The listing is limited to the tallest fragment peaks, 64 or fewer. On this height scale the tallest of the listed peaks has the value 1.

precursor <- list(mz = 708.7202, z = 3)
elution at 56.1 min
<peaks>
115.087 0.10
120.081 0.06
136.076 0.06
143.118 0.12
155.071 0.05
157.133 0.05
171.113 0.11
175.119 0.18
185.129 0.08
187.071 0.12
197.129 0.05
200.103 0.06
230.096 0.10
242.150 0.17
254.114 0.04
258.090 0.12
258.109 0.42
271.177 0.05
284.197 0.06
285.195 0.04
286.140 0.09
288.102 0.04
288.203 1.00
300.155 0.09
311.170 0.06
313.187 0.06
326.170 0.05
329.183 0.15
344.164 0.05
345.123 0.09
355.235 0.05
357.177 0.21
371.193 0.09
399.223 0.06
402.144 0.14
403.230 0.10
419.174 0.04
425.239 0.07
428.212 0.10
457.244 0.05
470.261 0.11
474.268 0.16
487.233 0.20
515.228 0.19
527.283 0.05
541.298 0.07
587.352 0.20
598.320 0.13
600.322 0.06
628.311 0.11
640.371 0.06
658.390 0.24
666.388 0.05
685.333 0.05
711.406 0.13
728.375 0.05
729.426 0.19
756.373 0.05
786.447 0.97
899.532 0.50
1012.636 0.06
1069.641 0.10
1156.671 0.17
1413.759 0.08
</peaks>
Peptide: ADAVLAGLPC[Carbamidomethyl]SGIIGAALADLR (confidence 0.99)
Mass error: -1.0 ppm; Intensity explained: 83%; Backbone bonds with an ion: 18 of 21; From protein: ATP phosphoribosyltransferase regulatory subunit (hisZ, A0A177N410); Position in protein: 231-252; Precursor neutral mass: 2123.139 Da
Explained peaks:
<peaks>
115.087 0.10 ?
120.081 0.06 ?
136.076 0.06 ?
143.118 0.12 int. AV-CO
155.071 0.05 ?
157.133 0.05 int. LA-CO
171.113 0.11 int. AV
175.119 0.18 y1+
185.129 0.08 int. LA
187.071 0.12 b2+
197.129 0.05 ?
200.103 0.06 int. GAA
230.096 0.10 int. PC[Carbamidomethyl]-CO
242.150 0.17 int. LAG
254.114 0.04 ?
258.090 0.12 int. PC[Carbamidomethyl]
258.109 0.42 b3+
271.177 0.05 y2-NH3+
284.197 0.06 int. AVL
285.195 0.04 ?
286.140 0.09 int. DAV
288.102 0.04 ?
288.203 1.00 y2+
300.155 0.09 int. LAD
311.170 0.06 ?
313.187 0.06 int. IGAA
326.170 0.05 ?
329.183 0.15 a4+
344.164 0.05 ?
345.123 0.09 int. PC[Carbamidomethyl]S
355.235 0.05 int. AVLA
357.177 0.21 b4+
371.193 0.09 int. ALAD
399.223 0.06 int. DAVL
402.144 0.14 int. PC[Carbamidomethyl]SG
403.230 0.10 y3+
419.174 0.04 ?
425.239 0.07 ?
428.212 0.10 ?
457.244 0.05 y4-NH3+
470.261 0.11 b5+
474.268 0.16 y4+
487.233 0.20 ?
515.228 0.19 int. PC[Carbamidomethyl]SGI
527.283 0.05 ?
541.298 0.07 b6+
587.352 0.20 y5+
598.320 0.13 b7+
600.322 0.06 ?
628.311 0.11 int. PC[Carbamidomethyl]SGII
640.371 0.06 ?
658.390 0.24 y6+
666.388 0.05 ?
685.333 0.05 ?
711.406 0.13 b8+
728.375 0.05 ?
729.426 0.19 y7+
756.373 0.05 ?
786.447 0.97 y8+
899.532 0.50 y9+
1012.636 0.06 ?
1069.641 0.10 y11+
1156.671 0.17 y12+
1413.759 0.08 y14+
</peaks>

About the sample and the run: The biological material was derived from Methylomonas sp. Cell lysate proteins (100 µg) in TEAB reduced with DTT, alkylated with IAA, trypsin-digested, desalted on Oasis HLB; nanoLC on PepMap C18 50 cm, 130 min gradient; Q Exactive Plus positive mode, data-dependent top 12. Sample details: strain: DH-1; material: cells; medium: nitrate mineral salts medium with 20% methane. Proteolysis: trypsin. Measured on Q Exactive Plus (HCD).